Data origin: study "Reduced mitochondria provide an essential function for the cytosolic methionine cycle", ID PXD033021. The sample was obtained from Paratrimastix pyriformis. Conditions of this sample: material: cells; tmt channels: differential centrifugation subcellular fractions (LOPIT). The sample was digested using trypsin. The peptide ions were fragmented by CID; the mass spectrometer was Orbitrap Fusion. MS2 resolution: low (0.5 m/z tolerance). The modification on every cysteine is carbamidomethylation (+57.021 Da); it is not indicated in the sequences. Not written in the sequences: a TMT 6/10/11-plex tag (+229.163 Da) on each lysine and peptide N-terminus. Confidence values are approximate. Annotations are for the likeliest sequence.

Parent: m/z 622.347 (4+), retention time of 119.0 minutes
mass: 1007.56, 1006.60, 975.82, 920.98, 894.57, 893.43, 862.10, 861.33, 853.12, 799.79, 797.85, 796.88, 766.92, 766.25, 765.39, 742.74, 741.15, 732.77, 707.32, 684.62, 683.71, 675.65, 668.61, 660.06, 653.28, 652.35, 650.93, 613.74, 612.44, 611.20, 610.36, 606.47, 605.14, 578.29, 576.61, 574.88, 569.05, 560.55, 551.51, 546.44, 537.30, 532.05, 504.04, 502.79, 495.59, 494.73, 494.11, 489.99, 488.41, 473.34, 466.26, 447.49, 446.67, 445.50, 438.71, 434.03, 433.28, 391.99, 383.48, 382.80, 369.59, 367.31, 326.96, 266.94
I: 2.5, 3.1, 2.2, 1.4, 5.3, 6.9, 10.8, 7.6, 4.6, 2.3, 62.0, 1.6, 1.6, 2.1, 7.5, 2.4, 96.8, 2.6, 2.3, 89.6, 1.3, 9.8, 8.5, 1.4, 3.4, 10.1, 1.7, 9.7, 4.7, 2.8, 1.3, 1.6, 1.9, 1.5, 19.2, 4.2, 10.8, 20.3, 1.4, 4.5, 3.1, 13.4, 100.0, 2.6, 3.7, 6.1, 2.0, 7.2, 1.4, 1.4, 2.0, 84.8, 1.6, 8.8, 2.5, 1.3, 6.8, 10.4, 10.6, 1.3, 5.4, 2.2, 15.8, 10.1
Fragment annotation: [(266.94, "y2 2+"), (326.96, "b4 2+"), (367.31, "b1"), (383.48, "b5 2+"), (445.50, "y5 2+"), (447.49, "b6 2+"), (466.26, "b2"), (502.79, "y6 2+"), (504.04, "b7 2+"), (532.05, "y11 3+ or y2"), (537.30, "b3"), (560.55, "b8 2+"), (576.61, "y7 2+"), (652.35, "b4"), (653.28, "b4 isotope"), (668.61, "b10 2+"), (675.65, "y9-H2O 2+ or y9-NH3 2+"), (684.62, "y9 2+"), (741.15, "y10 2+"), (765.39, "b5"), (766.25, "b5 isotope"), (797.85, "y11 2+"), (861.33, "y12 2+"), (893.43, "b6"), (1006.60, "b7")]
Leading candidate: HVADLQLIESFDELDKR
ID confidence: 0.99
Alternatives: none found
Chemical formula: C105[13C]8H182N26[15N]2O34 | Calculated monoisotopic mass: 2485.3582 Da | Share of listed intensity explained: 81% | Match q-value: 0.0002 | From protein: DEAD-box ATP-dependent RNA helicase 36 (PAPYR_1200, A0ABQ8UUC5) | Location: 518-534 | Species: Paratrimastix pyriformis | Measured neutral mass: 2485.359 Da | Order not shown by the fragments: E9-S10, E13-D15, K16-R17